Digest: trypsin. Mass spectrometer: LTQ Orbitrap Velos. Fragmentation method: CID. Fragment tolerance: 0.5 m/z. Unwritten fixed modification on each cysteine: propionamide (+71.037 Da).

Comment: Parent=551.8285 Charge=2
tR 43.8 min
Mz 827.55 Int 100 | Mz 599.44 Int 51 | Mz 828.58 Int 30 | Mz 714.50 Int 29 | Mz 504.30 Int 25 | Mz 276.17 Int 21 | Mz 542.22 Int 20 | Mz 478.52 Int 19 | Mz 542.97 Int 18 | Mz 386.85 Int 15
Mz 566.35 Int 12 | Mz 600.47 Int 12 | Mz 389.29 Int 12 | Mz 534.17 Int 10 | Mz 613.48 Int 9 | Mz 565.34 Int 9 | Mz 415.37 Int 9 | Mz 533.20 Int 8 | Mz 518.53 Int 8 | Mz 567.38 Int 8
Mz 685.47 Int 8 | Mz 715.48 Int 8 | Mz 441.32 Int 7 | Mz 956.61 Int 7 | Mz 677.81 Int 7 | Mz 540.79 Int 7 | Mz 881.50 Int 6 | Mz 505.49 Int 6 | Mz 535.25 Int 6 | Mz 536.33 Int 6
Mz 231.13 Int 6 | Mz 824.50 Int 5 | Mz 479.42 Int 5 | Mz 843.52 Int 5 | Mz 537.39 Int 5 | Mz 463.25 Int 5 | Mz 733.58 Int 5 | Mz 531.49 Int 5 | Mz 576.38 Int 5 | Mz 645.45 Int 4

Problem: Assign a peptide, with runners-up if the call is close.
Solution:
1. FKIDPEIIK (0.99)

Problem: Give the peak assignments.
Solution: 276.17 -> b_2, 389.29 -> b_3, 478.52 -> y_8(2+), 504.30 -> b_4, 505.49 -> b_4+i, 599.44 -> y_5, 600.47 -> y_5+i, 714.50 -> y_6, 715.48 -> y_6+i, 827.55 -> y_7, 828.58 -> y_7+i, 843.52 -> b_7, 956.61 -> b_8

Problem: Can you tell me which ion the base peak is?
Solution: m/z 827.55 is y_7: the last 7 residues (IDPEIIK), charge 1+.

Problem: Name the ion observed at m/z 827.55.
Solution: The signal at m/z 827.55 corresponds to y_7, namely the last 7 residues (IDPEIIK), charge 1+.

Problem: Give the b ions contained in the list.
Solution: b2, b3, b4, b7 and b8.

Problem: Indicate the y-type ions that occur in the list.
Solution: y5, y6, y7 and y8.